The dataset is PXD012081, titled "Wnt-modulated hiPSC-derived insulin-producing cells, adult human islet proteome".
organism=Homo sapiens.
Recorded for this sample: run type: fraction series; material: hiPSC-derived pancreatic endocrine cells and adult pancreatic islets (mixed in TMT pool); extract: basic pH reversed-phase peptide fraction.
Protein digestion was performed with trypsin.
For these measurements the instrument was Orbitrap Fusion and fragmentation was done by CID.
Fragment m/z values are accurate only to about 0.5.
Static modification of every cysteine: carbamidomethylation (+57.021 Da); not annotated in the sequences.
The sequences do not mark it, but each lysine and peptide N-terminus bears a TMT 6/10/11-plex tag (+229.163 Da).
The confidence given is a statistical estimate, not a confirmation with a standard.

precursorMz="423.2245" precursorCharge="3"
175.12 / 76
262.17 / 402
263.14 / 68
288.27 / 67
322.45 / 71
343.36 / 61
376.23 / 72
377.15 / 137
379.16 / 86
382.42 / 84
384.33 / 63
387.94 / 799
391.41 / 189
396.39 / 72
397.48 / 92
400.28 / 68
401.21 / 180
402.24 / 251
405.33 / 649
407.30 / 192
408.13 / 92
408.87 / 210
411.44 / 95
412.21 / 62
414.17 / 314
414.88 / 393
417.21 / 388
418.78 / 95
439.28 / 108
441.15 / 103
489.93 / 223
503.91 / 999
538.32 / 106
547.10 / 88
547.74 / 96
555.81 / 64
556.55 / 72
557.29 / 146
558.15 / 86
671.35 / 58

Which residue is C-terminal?
That is arginine (R).

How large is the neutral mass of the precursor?
A neutral mass of 1266.652 Da follows from (m/z − 1.00728) × 3.

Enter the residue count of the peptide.
It has 9 residues.

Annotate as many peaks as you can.
175.12 (y1 +R) | 262.17 (y2 +S) | 391.41 (y3 +E) | 538.32 (y4 +F) | 322.45 (b4 2+) | 503.91 (b7 2+ +SFE) | 547.74 (b8 2+ +S) | 439.28 (b6 2+ or b2-H2O) | 417.21 (precursor-H2O 3+)

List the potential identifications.
AREGSFESR (95%)

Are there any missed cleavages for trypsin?
Cleavage was missed after R2, for a total of 1.

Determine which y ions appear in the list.
y1, y2, y3 and y4.

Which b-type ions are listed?
b4, b7 and b8.

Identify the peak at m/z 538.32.
m/z 538.32 is identified as y4, representing the last 4 residues (FESR), charge 1+.